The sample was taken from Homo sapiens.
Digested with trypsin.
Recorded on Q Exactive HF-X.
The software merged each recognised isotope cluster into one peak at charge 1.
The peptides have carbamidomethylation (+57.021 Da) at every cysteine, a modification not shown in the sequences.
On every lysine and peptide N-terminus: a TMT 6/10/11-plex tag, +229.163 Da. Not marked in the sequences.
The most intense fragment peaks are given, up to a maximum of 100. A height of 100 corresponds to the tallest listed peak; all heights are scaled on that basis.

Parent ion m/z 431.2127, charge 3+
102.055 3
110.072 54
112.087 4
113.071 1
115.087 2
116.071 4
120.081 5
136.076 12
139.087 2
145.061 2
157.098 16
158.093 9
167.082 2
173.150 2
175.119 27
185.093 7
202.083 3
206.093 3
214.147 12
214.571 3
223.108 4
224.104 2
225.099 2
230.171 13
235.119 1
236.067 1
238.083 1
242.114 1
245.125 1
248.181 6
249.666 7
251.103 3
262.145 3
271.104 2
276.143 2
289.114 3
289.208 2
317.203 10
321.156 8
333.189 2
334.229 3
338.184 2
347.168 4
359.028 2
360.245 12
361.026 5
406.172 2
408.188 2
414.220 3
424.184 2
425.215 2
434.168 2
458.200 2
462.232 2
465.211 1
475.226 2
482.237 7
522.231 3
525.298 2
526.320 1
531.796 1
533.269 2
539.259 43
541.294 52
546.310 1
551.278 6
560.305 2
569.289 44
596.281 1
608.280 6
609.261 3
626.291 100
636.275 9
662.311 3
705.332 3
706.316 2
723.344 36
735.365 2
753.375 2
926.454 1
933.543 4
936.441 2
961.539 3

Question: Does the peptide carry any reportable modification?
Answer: No modifications to list.

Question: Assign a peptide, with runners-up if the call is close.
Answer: SDHPSGGSYR
Confidence: confident
Not ruled out: none close

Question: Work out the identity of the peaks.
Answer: 110.072 imm H; 112.087 imm R-NH3; 136.076 imm Y; 145.061 int SG; 157.098 int PS-CO; 158.093 y1-NH3; 167.082 int PS-H2O; 175.119 y1; 185.093 int PS; 202.083 int SGG; 223.108 int SY-CO; 224.104 int PSG-H2O; 230.171 tag ion; 235.119 int HP; 242.114 int PSG; 251.103 int SY; 276.143 b3-H2O(2+); 289.114 int SGGS; 289.208 a1; 317.203 b1; 321.156 y2-NH3; 338.184 y2; 408.188 y3-NH3; 414.220 b2-H2O; 425.215 y3; 465.211 y4-NH3; 482.237 y4; 522.231 y5-NH3; 539.259 y5; 541.294 a3; 551.278 b3-H2O; 569.289 b3; 608.280 y6-H2O; 609.261 y6-NH3; 626.291 y6; 705.332 y7-H2O; 706.316 y7-NH3; 723.344 y7; 735.365 b5-H2O; 753.375 b5; 936.441 b8-H2O